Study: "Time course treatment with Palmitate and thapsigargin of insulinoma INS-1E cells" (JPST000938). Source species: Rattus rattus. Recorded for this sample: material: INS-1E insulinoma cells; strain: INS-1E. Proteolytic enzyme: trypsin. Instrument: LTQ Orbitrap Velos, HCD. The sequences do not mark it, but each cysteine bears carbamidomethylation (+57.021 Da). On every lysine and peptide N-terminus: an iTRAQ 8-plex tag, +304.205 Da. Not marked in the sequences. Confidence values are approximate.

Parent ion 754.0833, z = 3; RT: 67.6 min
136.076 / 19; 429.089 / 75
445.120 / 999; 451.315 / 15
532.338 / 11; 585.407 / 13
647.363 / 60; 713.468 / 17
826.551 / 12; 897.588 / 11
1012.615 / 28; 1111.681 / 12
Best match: NLDPCSSAVDALQALLLR
Posterior probability: 90%
Chemical formula: C90[13C]7H166N27[15N]O31S
Theoretical neutral mass: 2259.2200 Da
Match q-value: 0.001
From protein: Maestro heat-like repeat family member 1 (Mroh1, A0A0G2JV05)
Protein positions: 1259-1276
Observed mass: 2259.228 Da
Order not shown by the fragments: N1-L2, P4-A8, A14-R18
Fragment annotation: 585.41 = y5, 713.47 = y6 +Q, 826.55 = y7 +L, 897.59 = y8 +A, 1012.62 = y9 +D, 1111.68 = y10 +V, 532.34 = b2 +NL, 647.36 = b3 +D